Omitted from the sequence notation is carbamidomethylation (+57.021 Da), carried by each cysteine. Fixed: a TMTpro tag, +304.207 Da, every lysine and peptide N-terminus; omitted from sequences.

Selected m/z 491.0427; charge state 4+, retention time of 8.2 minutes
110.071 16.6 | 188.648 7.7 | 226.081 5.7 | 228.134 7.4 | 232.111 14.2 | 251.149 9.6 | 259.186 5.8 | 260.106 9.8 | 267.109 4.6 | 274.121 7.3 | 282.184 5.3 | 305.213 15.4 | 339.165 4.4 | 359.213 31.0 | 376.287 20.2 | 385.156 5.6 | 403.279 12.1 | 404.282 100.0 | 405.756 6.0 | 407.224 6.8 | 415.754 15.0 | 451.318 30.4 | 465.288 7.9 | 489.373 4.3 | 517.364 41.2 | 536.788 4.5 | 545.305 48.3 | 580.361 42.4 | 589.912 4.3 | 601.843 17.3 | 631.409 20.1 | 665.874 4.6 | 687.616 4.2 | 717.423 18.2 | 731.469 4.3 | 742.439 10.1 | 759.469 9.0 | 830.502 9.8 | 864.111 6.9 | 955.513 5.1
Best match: VLNQLCVLHEK, probability 99%
Mods: only the fixed ones | Theoretical neutral mass: 1960.1425 Da | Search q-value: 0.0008 | Protein: Albumin (ALB, P02768) | Position in protein: 480-490 | Observed mass: 1960.142 Da | Residues whose order the peaks leave open: none
Peak assignments:
451.318  y(1)
580.361  y(2)
717.423  y(3)
359.213  y(3)^2
830.502  y(4)
415.754  y(4)^2
465.288  y(5)^2
545.305  y(6)^2
601.843  y(7)^2
665.874  y(8)^2
404.282  b(1)
517.364  b(2)
631.409  b(3)
759.469  b(4)
536.788  y(6)-17^2
742.439  b(4)-17
376.287  a(1)
489.373  a(2)
731.469  a(4)
228.134  internal LN
232.111  internal CV-28
251.149  internal LH
260.106  internal CV
267.109  internal HE
274.121  internal LC
110.071  immonium H
305.213  intact tag

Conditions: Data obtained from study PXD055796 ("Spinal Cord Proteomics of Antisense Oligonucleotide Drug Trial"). The sample analysed here came from Homo sapiens. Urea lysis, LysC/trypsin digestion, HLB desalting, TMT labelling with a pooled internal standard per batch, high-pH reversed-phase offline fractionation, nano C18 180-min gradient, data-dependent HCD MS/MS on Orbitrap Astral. Sample details: run type: fraction series; material: spinal cord tissue; extract: high-pH reversed-phase peptide fraction; fraction: 23. The proteins underwent trypsin digestion. MS/MS on Orbitrap Astral, fragmentation by HCD.